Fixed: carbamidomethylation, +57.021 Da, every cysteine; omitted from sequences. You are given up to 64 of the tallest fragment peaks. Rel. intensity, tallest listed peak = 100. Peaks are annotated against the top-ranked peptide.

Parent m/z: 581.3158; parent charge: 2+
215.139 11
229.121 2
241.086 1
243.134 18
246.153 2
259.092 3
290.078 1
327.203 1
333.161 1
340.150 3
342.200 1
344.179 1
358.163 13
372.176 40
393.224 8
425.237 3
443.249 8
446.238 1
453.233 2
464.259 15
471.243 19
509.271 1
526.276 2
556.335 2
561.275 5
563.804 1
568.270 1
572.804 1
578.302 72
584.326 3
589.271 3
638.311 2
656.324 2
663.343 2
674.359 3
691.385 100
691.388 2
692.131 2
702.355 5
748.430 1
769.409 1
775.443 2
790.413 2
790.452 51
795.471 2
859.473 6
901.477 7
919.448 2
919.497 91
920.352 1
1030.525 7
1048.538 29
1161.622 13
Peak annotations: 246.153 [y2], 393.224 [y3], 464.259 [y4], 578.302 [y5], 691.388 [y6], 790.452 [y7], 919.497 [y8], 1048.538 [y9], 243.134 [b2], 372.176 [b3], 471.243 [b4], 584.326 [b5], 769.409 [b7], 561.275 [y5-NH3], 674.359 [y6-NH3], 901.477 [y8-H2O], 1030.525 [y9-H2O], 453.233 [b4-H2O], 215.139 [a2], 344.179 [a3], 443.249 [a4], 556.335 [a5], 572.804 [prec-NH3(2+)], 1161.622 [prec], 259.092 [internal EE], 327.203 [internal VIN], 342.200 [internal EVI], 446.238 [internal INAF]
Possible peptides:
1) IEEVINAFAR: near certain, 99%
Molecular formula: C52H84N14O16; Calculated mass: 1160.6190 Da; Intensity explained: 72%; Protein match: NADH:flavin oxidoreductase/NADH oxidase (Amuc_1951, B2UNP8); Residues: 145-154; Organism: Akkermansia muciniphila; Residues whose order the peaks leave open: A9-R10

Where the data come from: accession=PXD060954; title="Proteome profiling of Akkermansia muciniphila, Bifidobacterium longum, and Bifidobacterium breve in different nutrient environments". Sample origin: Akkermansia muciniphila ATCC BAA-835. enzyme=trypsin. What were the spectra measured on? timsTOF Pro.